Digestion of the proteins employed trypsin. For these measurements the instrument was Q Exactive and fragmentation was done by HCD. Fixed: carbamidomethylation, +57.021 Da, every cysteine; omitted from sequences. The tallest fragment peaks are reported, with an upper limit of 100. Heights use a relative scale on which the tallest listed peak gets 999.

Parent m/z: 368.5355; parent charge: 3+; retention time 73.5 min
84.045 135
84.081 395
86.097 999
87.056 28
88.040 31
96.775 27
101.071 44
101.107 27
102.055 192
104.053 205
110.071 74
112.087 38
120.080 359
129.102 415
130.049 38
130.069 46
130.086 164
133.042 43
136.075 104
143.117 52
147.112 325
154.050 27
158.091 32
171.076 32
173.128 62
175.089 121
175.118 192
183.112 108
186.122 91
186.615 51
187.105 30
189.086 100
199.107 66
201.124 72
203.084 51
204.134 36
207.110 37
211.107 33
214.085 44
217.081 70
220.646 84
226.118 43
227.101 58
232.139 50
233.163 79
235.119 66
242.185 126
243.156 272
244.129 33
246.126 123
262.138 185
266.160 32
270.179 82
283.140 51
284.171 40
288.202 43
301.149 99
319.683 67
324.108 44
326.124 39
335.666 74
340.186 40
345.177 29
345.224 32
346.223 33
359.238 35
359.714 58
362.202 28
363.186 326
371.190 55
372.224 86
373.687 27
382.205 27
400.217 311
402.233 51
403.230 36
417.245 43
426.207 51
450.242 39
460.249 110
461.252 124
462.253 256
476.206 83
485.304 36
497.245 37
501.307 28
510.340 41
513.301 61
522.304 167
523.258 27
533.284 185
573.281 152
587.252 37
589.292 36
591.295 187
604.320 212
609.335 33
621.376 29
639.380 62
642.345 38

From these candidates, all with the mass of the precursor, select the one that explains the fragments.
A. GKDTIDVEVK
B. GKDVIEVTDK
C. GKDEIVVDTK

B, that is, GKDVIEVTDK.

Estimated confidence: very strong
Interpreted peaks:
84.045 → imm(E-H2O)
84.081 → imm(K-NH3)
86.097 → imm(L/I)
88.040 → imm(D)
101.107 → imm(K)
102.055 → imm(E)
129.102 → y1-H2O
130.086 → y1-NH3
147.112 → y1
186.122 → b2
244.129 → y2-H2O
262.138 → y2
283.140 → b3-H2O
301.149 → b3
345.177 → y3-H2O
362.202 → b7-H2O++
363.186 → y3
372.224 → a4
382.205 → b4-H2O
400.217 → b4
462.253 → y4
485.304 → a5
513.301 → b5
573.281 → y5-H2O
591.295 → y5
642.345 → b6